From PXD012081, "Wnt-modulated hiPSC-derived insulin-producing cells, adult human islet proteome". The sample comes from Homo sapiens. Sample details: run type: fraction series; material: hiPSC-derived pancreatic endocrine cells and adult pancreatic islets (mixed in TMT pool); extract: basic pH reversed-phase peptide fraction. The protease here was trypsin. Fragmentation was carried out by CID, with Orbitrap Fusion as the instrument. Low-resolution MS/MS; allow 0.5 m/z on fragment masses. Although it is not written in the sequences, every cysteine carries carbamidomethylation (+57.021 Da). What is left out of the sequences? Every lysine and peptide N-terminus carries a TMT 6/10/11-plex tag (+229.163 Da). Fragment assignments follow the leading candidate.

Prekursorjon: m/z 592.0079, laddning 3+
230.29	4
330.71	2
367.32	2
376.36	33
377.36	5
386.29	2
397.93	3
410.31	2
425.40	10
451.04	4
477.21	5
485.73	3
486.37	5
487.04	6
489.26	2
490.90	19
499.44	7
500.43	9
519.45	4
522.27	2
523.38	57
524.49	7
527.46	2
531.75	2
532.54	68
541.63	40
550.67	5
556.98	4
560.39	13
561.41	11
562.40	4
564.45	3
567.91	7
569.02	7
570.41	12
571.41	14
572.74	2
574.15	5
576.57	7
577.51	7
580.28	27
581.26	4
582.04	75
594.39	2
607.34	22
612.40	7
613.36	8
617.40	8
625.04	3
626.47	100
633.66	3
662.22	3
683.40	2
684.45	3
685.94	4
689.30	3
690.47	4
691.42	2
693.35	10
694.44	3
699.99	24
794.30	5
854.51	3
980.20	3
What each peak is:
- y1 +K, 376.36
- y2 +F, 523.38
- y3 +A, 594.39
- y4 +V, 693.35
- b1 +H, 367.32
- b7^2+, 425.40
- b8^2+ +M, 490.90
- b9^2+ +T, 541.63
- b11^2+ +VA, 626.47
- b12^2+ +F, 699.99
- b3-NH3, 560.39
- b9-H2O^2+, 532.54
- b10-H2O^2+, 582.04
- y1 isotope, 377.36
- y2 isotope, 524.49
- y4 isotope, 694.44
Top hit: HPLTGGGMTVAFK (high, 99%)
PTMs: only the fixed ones
Monoisotopic mass: 1773.0013 Da
Intensity explained: 64%
Backbone bonds with an ion: 7 of 12
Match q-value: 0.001
Residues whose order the peaks leave open: P2-G7